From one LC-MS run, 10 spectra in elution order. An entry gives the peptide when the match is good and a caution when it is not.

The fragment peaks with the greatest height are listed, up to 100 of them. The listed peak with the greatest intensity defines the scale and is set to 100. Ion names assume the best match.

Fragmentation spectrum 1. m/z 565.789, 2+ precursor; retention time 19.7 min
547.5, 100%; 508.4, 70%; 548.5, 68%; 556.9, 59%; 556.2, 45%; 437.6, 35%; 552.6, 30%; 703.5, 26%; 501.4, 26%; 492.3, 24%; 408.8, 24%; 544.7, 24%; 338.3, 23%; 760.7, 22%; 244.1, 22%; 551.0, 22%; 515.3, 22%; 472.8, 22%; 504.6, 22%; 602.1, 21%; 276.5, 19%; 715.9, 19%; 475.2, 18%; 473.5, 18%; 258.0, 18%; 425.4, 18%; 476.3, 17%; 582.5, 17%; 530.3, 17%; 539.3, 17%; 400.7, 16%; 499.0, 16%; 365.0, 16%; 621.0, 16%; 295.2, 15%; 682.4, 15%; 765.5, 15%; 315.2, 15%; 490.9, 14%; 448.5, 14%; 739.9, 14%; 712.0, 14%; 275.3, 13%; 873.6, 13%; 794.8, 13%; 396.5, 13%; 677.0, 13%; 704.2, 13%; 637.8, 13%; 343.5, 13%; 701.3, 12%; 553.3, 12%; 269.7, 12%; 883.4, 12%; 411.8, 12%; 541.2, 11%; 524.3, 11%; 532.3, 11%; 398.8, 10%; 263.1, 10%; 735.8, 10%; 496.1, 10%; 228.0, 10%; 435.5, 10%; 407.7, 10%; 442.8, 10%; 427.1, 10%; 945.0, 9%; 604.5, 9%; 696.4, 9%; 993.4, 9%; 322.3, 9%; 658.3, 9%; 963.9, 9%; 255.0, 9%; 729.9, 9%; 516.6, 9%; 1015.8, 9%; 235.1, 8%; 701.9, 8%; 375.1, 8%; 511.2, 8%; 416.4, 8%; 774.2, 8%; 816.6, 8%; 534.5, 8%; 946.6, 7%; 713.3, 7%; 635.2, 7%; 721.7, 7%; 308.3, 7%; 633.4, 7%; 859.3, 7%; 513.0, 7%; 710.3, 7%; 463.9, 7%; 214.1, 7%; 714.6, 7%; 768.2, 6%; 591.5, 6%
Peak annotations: y5 703.5 | y6++ 408.8 | y7++ 437.6 | y8++ 472.8 | y9++ 508.4 | b3 258.0 | b4 315.2 | b8 859.3 | p-H2O++ 556.9
Putative IDs:
1. DAAGLEC[+71.0371]KPR (85%)
2. something unlisted (15%)
Species: Homo sapiens

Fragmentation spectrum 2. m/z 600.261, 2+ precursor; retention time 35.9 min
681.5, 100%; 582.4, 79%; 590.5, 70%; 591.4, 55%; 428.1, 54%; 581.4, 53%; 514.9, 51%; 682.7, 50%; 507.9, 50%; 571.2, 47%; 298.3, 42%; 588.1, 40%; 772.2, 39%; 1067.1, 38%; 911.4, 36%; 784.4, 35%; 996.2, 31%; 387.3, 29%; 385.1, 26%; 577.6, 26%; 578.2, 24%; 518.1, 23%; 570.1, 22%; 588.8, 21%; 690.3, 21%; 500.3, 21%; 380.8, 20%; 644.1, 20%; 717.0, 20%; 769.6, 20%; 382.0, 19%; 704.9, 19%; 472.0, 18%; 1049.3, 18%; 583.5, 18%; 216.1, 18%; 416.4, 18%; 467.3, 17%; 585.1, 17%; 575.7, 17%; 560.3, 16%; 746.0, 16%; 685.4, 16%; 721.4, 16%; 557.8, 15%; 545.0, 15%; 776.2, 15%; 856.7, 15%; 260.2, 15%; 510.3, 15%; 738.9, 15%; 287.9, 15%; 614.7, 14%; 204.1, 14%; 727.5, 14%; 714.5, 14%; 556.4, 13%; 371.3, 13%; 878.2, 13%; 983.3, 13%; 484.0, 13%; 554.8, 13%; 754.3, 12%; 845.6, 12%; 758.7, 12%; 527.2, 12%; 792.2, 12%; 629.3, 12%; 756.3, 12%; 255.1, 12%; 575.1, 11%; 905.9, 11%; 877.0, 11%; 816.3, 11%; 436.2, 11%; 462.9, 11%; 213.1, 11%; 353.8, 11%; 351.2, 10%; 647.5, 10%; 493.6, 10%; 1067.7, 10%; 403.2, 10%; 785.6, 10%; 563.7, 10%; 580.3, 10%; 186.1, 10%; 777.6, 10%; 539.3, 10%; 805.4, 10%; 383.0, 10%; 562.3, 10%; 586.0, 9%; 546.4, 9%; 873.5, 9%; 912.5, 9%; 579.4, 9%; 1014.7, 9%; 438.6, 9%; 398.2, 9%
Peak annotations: y2 204.1 | y3 351.2 | y5 571.2 | y7 772.2 | b5 428.1 | b6 514.9 | b8 792.2 | b10 996.2 | b11 1067.1 | b11-H2O 1049.3
Putative IDs:
1. GNAGQSNYGFAN (60%)
2. something unlisted (40%)

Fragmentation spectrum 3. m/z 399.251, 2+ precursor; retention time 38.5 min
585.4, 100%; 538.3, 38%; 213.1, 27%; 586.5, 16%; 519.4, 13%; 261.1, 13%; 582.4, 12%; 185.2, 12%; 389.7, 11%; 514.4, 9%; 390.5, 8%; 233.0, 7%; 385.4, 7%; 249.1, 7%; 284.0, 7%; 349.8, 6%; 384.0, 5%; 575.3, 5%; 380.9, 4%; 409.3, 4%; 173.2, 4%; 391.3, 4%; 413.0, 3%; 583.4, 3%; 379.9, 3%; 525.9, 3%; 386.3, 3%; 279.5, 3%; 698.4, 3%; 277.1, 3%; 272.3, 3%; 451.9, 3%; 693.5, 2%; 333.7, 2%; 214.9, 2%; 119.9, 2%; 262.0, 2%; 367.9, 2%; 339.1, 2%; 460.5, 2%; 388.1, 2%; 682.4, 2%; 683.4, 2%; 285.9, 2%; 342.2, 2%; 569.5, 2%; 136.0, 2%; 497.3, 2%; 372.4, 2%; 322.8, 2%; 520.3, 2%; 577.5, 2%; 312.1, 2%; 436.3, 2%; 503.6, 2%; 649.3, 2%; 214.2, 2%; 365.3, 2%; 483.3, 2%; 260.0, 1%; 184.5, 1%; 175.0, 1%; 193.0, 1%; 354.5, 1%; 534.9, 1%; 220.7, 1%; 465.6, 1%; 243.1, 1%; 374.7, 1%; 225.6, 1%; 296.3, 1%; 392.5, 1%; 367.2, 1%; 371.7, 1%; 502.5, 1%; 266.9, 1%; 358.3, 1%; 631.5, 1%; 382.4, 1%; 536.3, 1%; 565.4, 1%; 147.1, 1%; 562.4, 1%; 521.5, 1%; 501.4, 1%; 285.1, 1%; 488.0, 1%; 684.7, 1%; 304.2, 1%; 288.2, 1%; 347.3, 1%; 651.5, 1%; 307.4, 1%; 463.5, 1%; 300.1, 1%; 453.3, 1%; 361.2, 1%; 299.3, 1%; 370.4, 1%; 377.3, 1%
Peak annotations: y2 272.3 | y4 514.4 | y5 585.4 | y6 698.4 | b2 213.1 | a2 185.2 | y5 13C 586.5
Putative IDs:
1. VLAEIPR (95%)
Modified residues: none | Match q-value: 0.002

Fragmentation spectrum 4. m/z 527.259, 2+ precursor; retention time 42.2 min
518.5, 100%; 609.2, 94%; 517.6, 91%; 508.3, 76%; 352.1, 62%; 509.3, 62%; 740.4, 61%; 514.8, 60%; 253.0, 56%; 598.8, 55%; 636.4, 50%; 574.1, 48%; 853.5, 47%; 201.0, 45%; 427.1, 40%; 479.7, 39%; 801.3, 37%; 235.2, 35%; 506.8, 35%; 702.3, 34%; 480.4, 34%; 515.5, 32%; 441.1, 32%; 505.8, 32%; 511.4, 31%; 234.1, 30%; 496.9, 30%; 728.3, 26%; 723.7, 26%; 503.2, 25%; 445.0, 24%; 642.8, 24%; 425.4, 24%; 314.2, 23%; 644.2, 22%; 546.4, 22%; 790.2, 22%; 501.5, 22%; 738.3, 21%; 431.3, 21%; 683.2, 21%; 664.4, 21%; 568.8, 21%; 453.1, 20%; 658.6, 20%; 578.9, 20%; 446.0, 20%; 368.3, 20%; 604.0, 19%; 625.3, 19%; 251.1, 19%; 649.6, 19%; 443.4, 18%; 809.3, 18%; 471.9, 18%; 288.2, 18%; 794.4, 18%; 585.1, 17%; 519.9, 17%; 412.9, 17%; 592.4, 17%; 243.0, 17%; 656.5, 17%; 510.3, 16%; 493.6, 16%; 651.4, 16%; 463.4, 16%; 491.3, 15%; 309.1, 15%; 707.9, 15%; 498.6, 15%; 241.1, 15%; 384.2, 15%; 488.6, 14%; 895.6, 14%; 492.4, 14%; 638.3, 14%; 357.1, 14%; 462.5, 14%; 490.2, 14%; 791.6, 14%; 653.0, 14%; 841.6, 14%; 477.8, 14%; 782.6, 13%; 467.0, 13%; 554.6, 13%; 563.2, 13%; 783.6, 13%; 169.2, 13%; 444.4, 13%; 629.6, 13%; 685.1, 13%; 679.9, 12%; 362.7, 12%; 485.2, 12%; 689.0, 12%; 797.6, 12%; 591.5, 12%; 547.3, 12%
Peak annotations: y2 253.0 | y3 352.1 | y4 480.4 | y5 609.2 | y6 740.4 | y7 853.5 | b2 201.0 | b3 314.2 | b4 445.0 | b5 574.1 | b6 702.3 | b7 801.3 | y7++ or b4-H2O 427.1 | p-H2O++ 518.5
Putative IDs:
1. AELMEQVPH (99%)
Modified residues: none | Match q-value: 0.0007 | Species: Homo sapiens

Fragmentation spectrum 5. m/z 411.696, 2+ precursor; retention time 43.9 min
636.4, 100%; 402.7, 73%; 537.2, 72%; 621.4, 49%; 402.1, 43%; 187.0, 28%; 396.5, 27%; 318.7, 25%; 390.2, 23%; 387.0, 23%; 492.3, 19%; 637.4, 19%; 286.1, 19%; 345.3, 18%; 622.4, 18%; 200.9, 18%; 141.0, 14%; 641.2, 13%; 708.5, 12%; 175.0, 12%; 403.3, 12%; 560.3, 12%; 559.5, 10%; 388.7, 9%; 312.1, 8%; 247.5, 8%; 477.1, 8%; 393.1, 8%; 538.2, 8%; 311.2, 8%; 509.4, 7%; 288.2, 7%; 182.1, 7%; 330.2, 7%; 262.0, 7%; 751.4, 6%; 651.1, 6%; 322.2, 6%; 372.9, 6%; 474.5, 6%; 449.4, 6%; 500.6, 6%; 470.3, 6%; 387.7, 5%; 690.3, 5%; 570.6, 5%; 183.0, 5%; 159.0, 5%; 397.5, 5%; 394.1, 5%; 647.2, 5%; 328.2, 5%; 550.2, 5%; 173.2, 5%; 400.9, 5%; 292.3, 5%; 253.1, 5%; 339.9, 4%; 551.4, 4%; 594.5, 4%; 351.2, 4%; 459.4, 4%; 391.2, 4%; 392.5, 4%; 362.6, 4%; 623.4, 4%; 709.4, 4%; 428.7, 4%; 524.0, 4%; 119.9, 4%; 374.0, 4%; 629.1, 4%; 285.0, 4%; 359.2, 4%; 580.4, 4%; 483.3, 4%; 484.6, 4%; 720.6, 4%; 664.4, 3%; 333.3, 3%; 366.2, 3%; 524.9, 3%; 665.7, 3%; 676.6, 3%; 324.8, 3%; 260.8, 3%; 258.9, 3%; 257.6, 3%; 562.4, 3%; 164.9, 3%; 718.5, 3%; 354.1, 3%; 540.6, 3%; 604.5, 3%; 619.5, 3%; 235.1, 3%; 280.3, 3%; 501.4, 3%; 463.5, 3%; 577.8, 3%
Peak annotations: y1 182.1 | y2 253.1 | y3 390.2 | y4 537.2 | y5 636.4 | y5++ 318.7 | y6 751.4 | b2 187.0 | b3 286.1 | b6 641.2 | y2-H2O 235.1 | a2 159.0 | p-H2O++ 402.7 | y3 13C 391.2 | y4 13C 538.2 | y5 13C 637.4
Putative IDs:
1. ADVFHAY (99%)
Modified residues: none | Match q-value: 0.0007 | Species: Homo sapiens

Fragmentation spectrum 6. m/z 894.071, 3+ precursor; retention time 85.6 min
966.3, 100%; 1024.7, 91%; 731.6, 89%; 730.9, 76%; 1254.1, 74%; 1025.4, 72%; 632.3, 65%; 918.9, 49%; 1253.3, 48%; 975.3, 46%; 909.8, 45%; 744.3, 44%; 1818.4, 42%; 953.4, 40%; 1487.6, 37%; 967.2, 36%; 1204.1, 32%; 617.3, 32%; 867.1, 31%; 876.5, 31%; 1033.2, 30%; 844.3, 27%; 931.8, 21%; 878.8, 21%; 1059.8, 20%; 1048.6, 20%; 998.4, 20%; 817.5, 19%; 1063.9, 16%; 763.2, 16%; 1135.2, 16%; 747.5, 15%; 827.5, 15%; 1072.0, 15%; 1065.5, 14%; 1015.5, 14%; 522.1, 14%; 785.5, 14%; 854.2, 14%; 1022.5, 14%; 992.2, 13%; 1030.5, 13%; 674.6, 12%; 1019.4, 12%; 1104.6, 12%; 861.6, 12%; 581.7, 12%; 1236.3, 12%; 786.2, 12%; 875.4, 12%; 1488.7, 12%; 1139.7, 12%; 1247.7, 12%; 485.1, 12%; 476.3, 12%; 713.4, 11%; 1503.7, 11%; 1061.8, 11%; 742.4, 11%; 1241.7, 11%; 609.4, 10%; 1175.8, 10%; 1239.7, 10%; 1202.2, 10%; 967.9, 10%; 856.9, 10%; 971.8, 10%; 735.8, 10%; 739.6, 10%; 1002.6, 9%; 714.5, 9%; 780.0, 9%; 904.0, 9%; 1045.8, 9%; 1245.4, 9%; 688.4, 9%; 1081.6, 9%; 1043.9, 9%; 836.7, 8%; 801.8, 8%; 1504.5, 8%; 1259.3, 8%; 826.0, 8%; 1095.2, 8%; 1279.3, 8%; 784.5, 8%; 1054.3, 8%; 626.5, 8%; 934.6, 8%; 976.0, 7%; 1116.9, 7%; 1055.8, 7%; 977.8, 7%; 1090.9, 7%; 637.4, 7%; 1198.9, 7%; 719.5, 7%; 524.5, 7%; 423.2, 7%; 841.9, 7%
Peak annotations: y5 632.3 | y6 731.6 | y7 844.3 | y7++ 423.2 | b6 617.3 | b14 1487.6 | b14++ 744.3 | b16++ 875.4 | b17++ 918.9 | b19++ 1024.7 | b21++ 1139.7 | b22++ 1204.1 | b23++ 1253.3 | y6-H2O 713.4 | y7-NH3 827.5 | b17-H2O++ 909.8 | b14 13C 1488.7
Putative IDs:
1. VGESPFPGDDEEEVFDSIVNDEVR (90%)
Modified residues: none | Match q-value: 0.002

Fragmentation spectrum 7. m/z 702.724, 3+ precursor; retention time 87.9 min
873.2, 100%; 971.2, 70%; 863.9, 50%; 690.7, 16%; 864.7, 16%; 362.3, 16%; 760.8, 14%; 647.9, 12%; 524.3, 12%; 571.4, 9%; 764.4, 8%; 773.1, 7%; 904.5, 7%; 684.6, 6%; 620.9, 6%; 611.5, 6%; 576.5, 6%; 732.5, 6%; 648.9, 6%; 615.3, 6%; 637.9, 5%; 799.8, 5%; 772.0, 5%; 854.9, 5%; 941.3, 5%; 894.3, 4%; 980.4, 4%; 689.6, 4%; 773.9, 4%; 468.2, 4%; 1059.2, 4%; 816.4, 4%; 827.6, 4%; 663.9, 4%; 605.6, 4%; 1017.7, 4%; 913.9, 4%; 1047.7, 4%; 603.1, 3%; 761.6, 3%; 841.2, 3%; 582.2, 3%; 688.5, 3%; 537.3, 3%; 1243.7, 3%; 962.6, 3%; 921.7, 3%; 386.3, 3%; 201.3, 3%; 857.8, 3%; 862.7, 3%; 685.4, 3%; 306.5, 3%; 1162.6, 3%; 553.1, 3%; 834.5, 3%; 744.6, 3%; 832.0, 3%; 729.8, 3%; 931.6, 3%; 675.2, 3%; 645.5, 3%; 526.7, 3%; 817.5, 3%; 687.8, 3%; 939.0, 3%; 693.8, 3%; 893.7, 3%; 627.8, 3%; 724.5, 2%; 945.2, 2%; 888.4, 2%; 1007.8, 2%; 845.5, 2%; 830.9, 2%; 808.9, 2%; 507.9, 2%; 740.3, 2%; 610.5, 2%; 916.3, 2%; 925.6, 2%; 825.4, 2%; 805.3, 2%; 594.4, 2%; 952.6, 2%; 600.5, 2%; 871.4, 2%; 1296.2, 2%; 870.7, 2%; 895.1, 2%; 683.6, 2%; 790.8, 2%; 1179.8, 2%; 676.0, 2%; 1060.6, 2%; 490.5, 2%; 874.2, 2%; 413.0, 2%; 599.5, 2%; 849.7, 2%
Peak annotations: y3 362.3 | b9 1047.7 | b9++ 524.3 | b11 1243.7 | b16++ 873.2 | b18++ 971.2 | b18+++ 647.9 | b16-H2O++ or y8 863.9
Putative IDs:
1. HHGPQTLYLPVTLSSIPVF (99%)
Modified residues: none | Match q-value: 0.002 | Species: Homo sapiens

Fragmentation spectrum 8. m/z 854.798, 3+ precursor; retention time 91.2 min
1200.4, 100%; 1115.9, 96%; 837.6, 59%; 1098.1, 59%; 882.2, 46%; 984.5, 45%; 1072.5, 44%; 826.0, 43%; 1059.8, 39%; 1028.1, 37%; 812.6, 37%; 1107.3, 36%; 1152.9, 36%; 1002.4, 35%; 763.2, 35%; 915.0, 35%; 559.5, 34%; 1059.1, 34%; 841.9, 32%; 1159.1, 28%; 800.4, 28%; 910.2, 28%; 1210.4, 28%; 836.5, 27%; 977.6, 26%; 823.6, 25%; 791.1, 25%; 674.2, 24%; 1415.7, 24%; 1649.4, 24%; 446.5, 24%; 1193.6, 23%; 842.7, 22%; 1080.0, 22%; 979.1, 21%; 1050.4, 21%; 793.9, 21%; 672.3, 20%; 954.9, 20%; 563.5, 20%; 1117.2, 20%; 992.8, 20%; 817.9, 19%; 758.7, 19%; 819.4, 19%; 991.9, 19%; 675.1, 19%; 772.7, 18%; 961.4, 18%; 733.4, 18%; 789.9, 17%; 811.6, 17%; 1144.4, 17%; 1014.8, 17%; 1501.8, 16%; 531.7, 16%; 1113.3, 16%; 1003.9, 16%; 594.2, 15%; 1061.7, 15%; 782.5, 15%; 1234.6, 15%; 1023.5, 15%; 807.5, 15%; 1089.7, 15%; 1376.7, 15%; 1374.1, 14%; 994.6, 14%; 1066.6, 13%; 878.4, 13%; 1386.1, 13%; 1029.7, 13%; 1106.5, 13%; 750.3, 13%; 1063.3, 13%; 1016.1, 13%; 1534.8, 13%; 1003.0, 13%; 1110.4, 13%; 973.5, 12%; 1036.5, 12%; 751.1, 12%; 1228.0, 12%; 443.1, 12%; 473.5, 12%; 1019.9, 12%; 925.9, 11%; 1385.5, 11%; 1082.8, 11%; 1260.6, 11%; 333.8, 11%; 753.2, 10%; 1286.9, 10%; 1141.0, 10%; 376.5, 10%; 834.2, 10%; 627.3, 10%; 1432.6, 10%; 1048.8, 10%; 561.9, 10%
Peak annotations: y4 446.5 | y5 559.5 | y6 672.3 | y9 1061.7 | y11 1260.6 | y16++ 882.2 | y19++ 1036.5 | y20++ 1080.0 | y21++ 1144.4 | b8 800.4 | b15 1501.8 | b20++ 1059.1 | b21++ 1115.9 | b22++ 1159.1 | b10-H2O 984.5 | b10 or b19++ 1002.4
Putative IDs:
1. SSTQSPLVDSATQQAFQNLLLSVK (90%)
Modified residues: none | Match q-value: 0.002 | Species: Homo sapiens

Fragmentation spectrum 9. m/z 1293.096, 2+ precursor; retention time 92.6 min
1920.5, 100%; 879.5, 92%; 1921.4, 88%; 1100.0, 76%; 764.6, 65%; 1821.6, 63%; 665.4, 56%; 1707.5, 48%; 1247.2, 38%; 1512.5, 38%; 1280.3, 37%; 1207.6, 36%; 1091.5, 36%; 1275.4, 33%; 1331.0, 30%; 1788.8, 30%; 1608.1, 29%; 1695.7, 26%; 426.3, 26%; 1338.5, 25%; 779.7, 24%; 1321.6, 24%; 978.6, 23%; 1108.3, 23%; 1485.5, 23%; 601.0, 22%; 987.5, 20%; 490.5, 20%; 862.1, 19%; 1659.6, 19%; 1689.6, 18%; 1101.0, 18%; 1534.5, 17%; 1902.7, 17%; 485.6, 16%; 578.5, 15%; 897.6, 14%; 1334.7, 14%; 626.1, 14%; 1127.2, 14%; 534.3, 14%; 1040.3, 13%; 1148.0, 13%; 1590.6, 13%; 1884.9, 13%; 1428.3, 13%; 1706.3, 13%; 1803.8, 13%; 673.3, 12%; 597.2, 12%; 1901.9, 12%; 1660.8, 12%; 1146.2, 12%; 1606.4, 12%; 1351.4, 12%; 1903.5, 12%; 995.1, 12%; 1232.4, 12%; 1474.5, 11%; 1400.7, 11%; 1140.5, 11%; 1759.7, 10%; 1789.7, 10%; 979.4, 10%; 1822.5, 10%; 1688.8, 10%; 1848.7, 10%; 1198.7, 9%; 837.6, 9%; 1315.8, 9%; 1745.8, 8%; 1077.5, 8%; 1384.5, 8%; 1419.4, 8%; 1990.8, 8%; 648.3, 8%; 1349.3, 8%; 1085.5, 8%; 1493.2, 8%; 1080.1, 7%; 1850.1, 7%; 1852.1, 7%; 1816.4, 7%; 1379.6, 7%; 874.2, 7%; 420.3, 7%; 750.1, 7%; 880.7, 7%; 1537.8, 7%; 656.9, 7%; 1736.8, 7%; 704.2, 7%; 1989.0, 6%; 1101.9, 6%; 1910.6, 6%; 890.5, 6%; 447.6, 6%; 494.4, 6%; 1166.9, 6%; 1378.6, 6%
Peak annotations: y3 420.3 | y5 578.5 | y6 665.4 | y7 764.6 | y8 879.5 | y9 978.6 | y11 1207.6 | y12 1338.5 | y13 1485.5 | y14 1659.6 | y15 1788.8 | y16 1901.9 | y17 1989.0 | y17++ 995.1 | y19++ 1100.0 | b6 597.2 | b12 1378.6 | b16 1821.6 | y6-NH3 648.3 | y12-NH3 1321.6 | y16-NH3 1884.9 | b8-H2O 779.7 | b14-NH3 1590.6 | b15-H2O 1688.8 | b16-H2O 1803.8 | b18-NH3 1990.8 | y8 13C 880.7 | y9 13C 979.4 | y14 13C 1660.8 | y15 13C 1789.7 | b16 13C 1822.5
Putative IDs:
1. ASDLPLSIEC[+71.0371]FMNDVDVSGTMNR (90%)
Species: Homo sapiens

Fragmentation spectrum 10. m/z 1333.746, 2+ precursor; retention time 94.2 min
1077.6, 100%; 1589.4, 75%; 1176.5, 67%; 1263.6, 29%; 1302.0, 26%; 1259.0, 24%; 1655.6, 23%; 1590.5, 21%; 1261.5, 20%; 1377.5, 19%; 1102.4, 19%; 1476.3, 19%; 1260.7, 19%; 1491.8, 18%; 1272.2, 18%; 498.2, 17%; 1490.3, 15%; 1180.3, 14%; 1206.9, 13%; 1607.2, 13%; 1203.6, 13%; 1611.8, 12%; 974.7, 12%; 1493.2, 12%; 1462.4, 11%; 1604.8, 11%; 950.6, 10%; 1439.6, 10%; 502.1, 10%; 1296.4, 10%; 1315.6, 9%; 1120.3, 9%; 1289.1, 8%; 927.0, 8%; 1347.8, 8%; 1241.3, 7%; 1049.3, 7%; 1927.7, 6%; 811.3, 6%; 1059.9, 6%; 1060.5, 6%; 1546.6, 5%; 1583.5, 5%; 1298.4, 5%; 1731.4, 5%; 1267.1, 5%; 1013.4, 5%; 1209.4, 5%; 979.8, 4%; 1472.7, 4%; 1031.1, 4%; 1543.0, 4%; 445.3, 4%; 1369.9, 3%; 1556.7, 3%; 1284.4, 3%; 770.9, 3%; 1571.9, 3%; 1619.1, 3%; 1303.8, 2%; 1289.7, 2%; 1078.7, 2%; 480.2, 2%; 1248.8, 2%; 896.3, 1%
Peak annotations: y10 1077.6 | y11 1176.5 | y12 1289.7 | y15 1546.6 | y23++ 1203.6 | b4 445.3 | b8 950.6 | b9 1049.3 | b10 1120.3 | b13 1377.5 | b15 1589.4 | b18 1927.7 | y10-NH3 1060.5 | b10-H2O 1102.4 | b14-H2O 1472.7 | y10 13C 1078.7 | b15 13C 1590.5
Putative IDs:
1. LFPSQYVDVASLGLVPQLTGGTLYK (90%)
Modified residues: none | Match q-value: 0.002 | Species: Homo sapiens

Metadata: Sample: Homo sapiens. Label-free whole-proteome profiling of three human lung adenocarcinoma cell lines (ABC-1, PC-3 and RERF-LC-KJ). Each cell line appears to have been analysed in three runs, each split into numbered fractions. Peptides were generated by digestion with trypsin. Data were collected with CID fragmentation on LTQ Orbitrap. Fragment masses are of low resolution, good to about 0.5 m/z.